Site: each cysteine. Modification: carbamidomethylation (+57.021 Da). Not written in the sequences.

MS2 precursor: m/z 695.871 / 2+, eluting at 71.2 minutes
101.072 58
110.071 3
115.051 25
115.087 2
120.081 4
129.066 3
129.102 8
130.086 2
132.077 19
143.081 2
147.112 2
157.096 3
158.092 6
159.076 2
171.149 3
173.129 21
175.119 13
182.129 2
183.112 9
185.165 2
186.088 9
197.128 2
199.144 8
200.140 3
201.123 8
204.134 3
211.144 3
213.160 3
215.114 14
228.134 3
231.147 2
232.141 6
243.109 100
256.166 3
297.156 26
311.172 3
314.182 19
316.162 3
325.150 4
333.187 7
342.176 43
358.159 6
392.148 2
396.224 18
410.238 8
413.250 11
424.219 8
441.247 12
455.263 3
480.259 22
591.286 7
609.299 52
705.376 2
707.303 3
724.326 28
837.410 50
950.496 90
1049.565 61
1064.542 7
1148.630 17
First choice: GGQVVIIDEFTGR (99%)
Mods: none; Chemical formula: C61H99N17O20; Monoisotopic mass: 1389.7252 Da; Cleavages seen: 11 of 12; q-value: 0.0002; Precursor neutral mass: 1389.727 Da
Ions assigned: 101.072 [imm(Q)], 115.051 [b2], 120.081 [imm(F)], 158.092 [y1-NH3], 159.076 [internal TG], 171.149 [internal VV-CO], 175.119 [y1], 185.165 [internal VI-CO], 186.088 [internal GQ], 199.144 [internal VV], 200.140 [internal QV-CO], 213.160 [internal VI], 215.114 [a3], 228.134 [internal QV], 232.141 [y2], 243.109 [b3], 314.182 [a4], 316.162 [y3-NH3], 325.150 [b4-NH3], 333.187 [y3], 342.176 [b4], 358.159 [internal IDE], 392.148 [internal DEF], 413.250 [a5], 424.219 [b5-NH3], 441.247 [b5], 480.259 [y4], 591.286 [y5-H2O], 609.299 [y5], 707.303 [y6-NH3], 724.326 [y6], 837.410 [y7], 950.496 [y8], 1049.565 [y9], 1148.630 [y10]

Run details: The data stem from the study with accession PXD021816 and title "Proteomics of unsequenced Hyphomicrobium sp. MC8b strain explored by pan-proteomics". Sample from Hyphomicrobium sp. MC8b. Sample details: strain: MC8b; material: cells; medium: mineral minimal medium; time: exponential phase; genome: PRJEB40967. Enzyme used for proteolysis: trypsin. Recorded on Q Exactive HF.